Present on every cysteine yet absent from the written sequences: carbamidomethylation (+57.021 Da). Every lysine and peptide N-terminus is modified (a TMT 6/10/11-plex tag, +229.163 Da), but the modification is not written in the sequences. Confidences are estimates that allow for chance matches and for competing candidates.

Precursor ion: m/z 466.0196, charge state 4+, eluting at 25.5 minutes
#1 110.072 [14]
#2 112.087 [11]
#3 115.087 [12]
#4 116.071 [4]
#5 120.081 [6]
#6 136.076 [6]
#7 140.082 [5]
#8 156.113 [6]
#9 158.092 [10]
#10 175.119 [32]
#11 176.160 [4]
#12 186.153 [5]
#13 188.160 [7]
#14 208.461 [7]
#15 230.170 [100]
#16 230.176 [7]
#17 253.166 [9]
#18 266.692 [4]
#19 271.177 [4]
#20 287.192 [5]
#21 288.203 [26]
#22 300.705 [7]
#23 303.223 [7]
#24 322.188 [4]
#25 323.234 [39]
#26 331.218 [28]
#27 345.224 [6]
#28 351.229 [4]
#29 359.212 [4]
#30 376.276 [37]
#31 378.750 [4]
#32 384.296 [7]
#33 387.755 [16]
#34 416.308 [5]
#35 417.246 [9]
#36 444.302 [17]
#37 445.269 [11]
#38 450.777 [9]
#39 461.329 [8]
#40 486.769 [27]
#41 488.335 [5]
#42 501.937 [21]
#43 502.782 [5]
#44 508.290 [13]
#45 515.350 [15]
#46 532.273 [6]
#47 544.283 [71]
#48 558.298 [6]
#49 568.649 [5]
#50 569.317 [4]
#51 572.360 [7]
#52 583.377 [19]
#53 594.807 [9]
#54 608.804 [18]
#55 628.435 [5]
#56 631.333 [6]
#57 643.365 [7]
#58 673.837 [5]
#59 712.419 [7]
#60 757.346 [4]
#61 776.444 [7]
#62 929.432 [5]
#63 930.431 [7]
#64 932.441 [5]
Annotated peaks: 376.276 -> y1 +K | 266.692 -> y2 2+ +R | 323.234 -> y3 2+ +L | 387.755 -> y4 2+ +E | 445.269 -> y5 2+ +D | 502.782 -> y6 2+ +D | 631.333 -> y8 2+ +EQ | 331.218 -> b1 +T | 444.302 -> b2 +L | 300.705 -> b3 2+ +R | 486.769 -> b6 2+ +EQD | 544.283 -> b7 2+ +D | 608.804 -> b8 2+ +E | 515.350 -> y2-NH3 | 628.435 -> y3-NH3 | 378.750 -> y4-H2O 2+ | 558.298 -> y7-NH3 2+ | 583.377 -> b3-NH3 | 712.419 -> b4-NH3 | 303.223 -> a1 | 416.308 -> a2 | 112.087 -> immonium R-NH3 | 230.170 -> whole tag
Shortlist:
  TLREQDDELRK 0.99
Modified residues: only the fixed ones
Chemical formula: C73[13C]8H139N21[15N]2O26
Mass error: +1.2 ppm
Matched intensity: 58%
Cleavages seen: 9 of 10
Taxon: Homo sapiens
Neutral mass: 1860.049 Da
Residues whose order the peaks leave open: E4-Q5

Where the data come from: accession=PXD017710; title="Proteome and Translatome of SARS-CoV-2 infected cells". In terms of species, the sample is from Homo sapiens. Recorded for this sample: run type: fraction series; material: cells; fraction: 3. Enzyme used for proteolysis: trypsin. Mass spectrometer: Q Exactive HF. Fragmentation method: HCD.